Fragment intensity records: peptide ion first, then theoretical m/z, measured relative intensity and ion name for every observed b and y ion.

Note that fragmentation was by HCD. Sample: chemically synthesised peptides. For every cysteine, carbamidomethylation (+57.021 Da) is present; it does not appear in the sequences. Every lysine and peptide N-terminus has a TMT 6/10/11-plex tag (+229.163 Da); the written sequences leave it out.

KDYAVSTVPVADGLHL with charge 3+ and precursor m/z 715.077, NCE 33
1322.772 / 0.12 <b8>; 1278.705 / 0.01 <y13>; 1223.704 / 0.03 <b7>
1207.668 / 0.03 <y12>; 1122.656 / 0.03 <b6>; 1108.600 / 0.04 <y11>
1035.624 / 0.05 <b5>; 938.035 / 0.18 <b14^2+>; 936.555 / 0.04 <b4>
920.520 / 0.02 <y9>; 881.493 / 0.42 <b13^2+>; 865.518 / 0.02 <b3>
852.982 / 0.18 <b12^2+>; 821.452 / 0.31 <y8>; 795.469 / 0.07 <b11^2+>
759.950 / 0.19 <b10^2+>; 724.399 / 0.02 <y7>; 710.416 / 0.11 <b9^2+>
702.455 / 0.02 <b2>; 661.890 / 1.00 <b8^2+>; 625.330 / 0.09 <y6>
612.355 / 0.59 <b7^2+>; 561.832 / 0.22 <b6^2+>; 554.293 / 0.08 <y5>
518.316 / 0.26 <b5^2+>; 468.781 / 0.19 <b4^2+>; 439.266 / 0.21 <y4>
433.263 / 0.07 <b3^2+>; 411.229 / 0.07 <y8^2+>; 382.245 / 0.03 <y3>
351.731 / 0.33 <b2^2+>; 294.218 / 0.02 <b1^2+>; 269.161 / 0.79 <y2>
132.102 / 0.02 <y1>

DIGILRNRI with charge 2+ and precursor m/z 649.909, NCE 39
954.621 / 0.11 <y8>; 841.537 / 0.08 <y7>; 741.471 / 0.13 <b5>
628.387 / 0.35 <b4>; 584.362 / 0.46 <b8^2+>; 515.303 / 0.56 <b3>
506.311 / 0.08 <b7^2+>; 477.814 / 0.70 <y8^2+>; 458.281 / 0.20 <b2>
449.290 / 0.12 <b6^2+>; 421.272 / 0.65 <y7^2+>; 402.246 / 0.09 <y3>
345.197 / 1.00 <b1>; 288.203 / 0.09 <y2>; 132.102 / 0.03 <y1>

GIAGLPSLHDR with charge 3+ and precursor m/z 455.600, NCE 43
724.374 / 0.20 <y6>; 641.418 / 0.10 <b5>; 627.321 / 0.35 <y5>
540.289 / 0.13 <y4>; 528.334 / 1.00 <b4>; 471.313 / 0.57 <b3>
427.205 / 0.18 <y3>; 400.276 / 0.41 <b2>; 362.690 / 0.03 <y6^2+>
314.164 / 0.01 <y5^2+>; 290.146 / 0.09 <y2>; 287.192 / 0.23 <b1>
270.648 / 0.02 <y4^2+>; 214.106 / 0.06 <y3^2+>; 175.119 / 0.37 <y1>

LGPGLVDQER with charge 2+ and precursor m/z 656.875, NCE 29
1138.631 / 0.20 <b9>; 1009.588 / 0.06 <b8>; 970.495 / 0.45 <y9>
913.474 / 0.20 <y8>; 881.529 / 0.69 <b7>; 816.421 / 0.02 <y7>
766.502 / 0.20 <b6>; 667.434 / 0.22 <b5>; 646.315 / 0.04 <y5>
554.350 / 0.04 <b4>; 432.220 / 1.00 <y3>; 400.276 / 0.27 <b2>
343.254 / 0.49 <b1>; 304.162 / 0.02 <y2>; 175.119 / 0.37 <y1>

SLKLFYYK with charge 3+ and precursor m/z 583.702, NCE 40
1210.760 / 0.10 <b6>; 1047.697 / 0.16 <b5>; 962.555 / 0.56 <y5>
900.628 / 0.14 <b4>; 849.471 / 0.84 <y4>; 787.544 / 0.23 <b3>
716.952 / 0.19 <y7^2+>; 702.402 / 0.96 <y3>; 687.415 / 0.16 <b7^2+>
660.410 / 0.22 <y6^2+>; 605.884 / 0.43 <b6^2+>; 539.339 / 1.00 <y2>
524.352 / 0.82 <b5^2+>; 450.818 / 0.67 <b4^2+>; 430.286 / 0.40 <b2>
394.276 / 0.84 <b3^2+>; 376.276 / 0.92 <y1>; 317.202 / 0.56 <b1>

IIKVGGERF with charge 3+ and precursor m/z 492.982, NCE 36
1134.683 / 0.05 <y8>; 664.341 / 0.23 <y6>; 578.379 / 1.00 <b7^2+>
567.845 / 0.67 <y8^2+>; 565.273 / 0.22 <y5>; 513.857 / 0.45 <b6^2+>
511.303 / 0.18 <y7^2+>; 485.347 / 0.29 <b5^2+>; 456.836 / 0.30 <b4^2+>
456.338 / 0.17 <b2>; 407.302 / 0.49 <b3^2+>; 343.254 / 0.33 <b1>
322.187 / 0.27 <y2>; 166.086 / 0.21 <y1>

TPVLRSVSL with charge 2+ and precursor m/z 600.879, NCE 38
870.541 / 0.74 <y8>; 773.488 / 0.03 <y7>; 674.420 / 0.05 <y6>
640.423 / 0.19 <b4>; 561.336 / 0.06 <y5>; 535.332 / 0.25 <b8^2+>
527.339 / 0.47 <b3>; 491.816 / 0.12 <b7^2+>; 442.282 / 0.14 <b6^2+>
435.774 / 0.01 <y8^2+>; 398.766 / 0.30 <b5^2+>; 331.218 / 1.00 <b1>
219.134 / 0.33 <y2>; 132.102 / 0.08 <y1>

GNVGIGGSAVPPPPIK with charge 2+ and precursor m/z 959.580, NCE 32
1418.857 / 0.01 <y13>; 1248.751 / 0.02 <y11>; 1138.642 / 0.03 <b11>
1041.589 / 0.70 <b10>; 976.639 / 0.03 <y7>; 942.521 / 0.36 <b9>
877.571 / 1.00 <y6>; 871.484 / 0.09 <b8>; 784.451 / 0.03 <b7>
780.518 / 0.28 <y5>; 727.430 / 0.04 <b6>; 683.465 / 0.38 <y4>
670.409 / 0.13 <b5>; 586.413 / 0.08 <y3>; 557.324 / 0.10 <b4>
500.303 / 0.10 <b3>; 489.360 / 0.01 <y2>; 401.235 / 0.06 <b2>
376.276 / 0.15 <y1>; 287.192 / 0.01 <b1>